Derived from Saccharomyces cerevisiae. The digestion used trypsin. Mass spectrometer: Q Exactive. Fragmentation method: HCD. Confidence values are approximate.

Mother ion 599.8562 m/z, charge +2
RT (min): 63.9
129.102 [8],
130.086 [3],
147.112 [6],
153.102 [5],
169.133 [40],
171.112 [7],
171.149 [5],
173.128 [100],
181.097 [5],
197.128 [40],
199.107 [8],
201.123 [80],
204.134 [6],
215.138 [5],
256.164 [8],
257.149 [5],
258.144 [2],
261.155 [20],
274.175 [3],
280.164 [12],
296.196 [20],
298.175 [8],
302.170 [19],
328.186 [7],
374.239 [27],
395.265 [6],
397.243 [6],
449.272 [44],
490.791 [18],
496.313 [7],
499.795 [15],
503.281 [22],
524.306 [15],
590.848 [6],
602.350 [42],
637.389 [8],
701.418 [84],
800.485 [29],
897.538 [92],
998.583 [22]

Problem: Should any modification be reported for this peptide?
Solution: The answer is no.

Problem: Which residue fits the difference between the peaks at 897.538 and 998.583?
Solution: The interval measures 101.045 and matches threonine (T), residue mass 101.048.

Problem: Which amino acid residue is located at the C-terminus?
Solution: K (lysine).

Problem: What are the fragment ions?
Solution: 129.102 (y1-H2O); 130.086 (y1-NH3); 147.112 (y1); 169.133 (int PV-CO); 171.112 (int LG); 173.128 (a2); 181.097 (int TP-H2O); 197.128 (int PV); 199.107 (int TP); 201.123 (b2); 204.134 (y2); 215.138 (int LT); 261.155 (y3); 274.175 (a3); 280.164 (int TPV-H2O); 296.196 (int PVV); 298.175 (int TPV); 302.170 (b3); 328.186 (int VVE); 374.239 (y4); 395.265 (int PVVV); 397.243 (int TPVV); 449.272 (y9^2+); 490.791 (y10-H2O^2+); 499.795 (y10^2+); 503.281 (y5); 524.306 (int PVVVE); 590.848 (precursor-H2O^2+); 602.350 (y6); 637.389 (int PVVVEL); 701.418 (y7); 800.485 (y8); 897.538 (y9); 998.583 (y10)

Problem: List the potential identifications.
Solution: SLTPVVVELGGK [almost certain]